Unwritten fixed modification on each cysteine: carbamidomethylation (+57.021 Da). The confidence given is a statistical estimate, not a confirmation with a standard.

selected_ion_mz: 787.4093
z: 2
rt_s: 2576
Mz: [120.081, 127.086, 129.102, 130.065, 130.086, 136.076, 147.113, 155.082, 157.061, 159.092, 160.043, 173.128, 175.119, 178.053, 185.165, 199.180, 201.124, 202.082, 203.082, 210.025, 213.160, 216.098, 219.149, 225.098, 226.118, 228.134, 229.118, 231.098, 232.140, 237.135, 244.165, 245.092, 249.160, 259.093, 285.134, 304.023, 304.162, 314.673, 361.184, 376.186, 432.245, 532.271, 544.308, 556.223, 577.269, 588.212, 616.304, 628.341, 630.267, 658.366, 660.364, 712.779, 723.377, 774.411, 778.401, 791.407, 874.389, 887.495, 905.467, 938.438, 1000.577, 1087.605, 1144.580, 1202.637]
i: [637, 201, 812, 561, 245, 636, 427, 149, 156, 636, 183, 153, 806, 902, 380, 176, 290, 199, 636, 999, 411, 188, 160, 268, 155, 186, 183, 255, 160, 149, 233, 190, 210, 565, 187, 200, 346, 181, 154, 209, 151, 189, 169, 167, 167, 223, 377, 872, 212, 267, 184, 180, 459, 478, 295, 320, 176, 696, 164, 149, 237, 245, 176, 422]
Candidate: EEIDSILNKVEER (secure, 99%)
Formula: C66H112N18O26; Matched intensity: 26%; Cleavages seen: 10 of 12; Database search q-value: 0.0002; Taxon: Homo sapiens; Precursor neutral mass: 1572.804 Da
Fragment assignments: y1 175.119; y7 887.495; b2 259.093; y6 774.411; y10 1202.637; y2 304.162; precursor-H2O++ 778.401; y11++ 658.366; a2 231.098; y9 1087.605; y8 1000.577; y4 532.271; y5 660.364; y9++ 544.308; b5-H2O 556.223

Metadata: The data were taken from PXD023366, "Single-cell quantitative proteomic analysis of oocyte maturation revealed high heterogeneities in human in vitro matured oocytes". Organism of origin: Homo sapiens. Single-cell label-free proteomics compared human oocytes at the germinal vesicle (immature) stage with metaphase II oocytes matured in vitro or in vivo, to describe protein changes during maturation and heterogeneity of in vitro matured oocytes. Several oocytes were often taken from the same donor. The sample: material: oocyte (single cell); time: metaphase II; treatment: in vitro maturation. Peptides were generated by digestion with trypsin. Instrument: Q Exactive HF, HCD.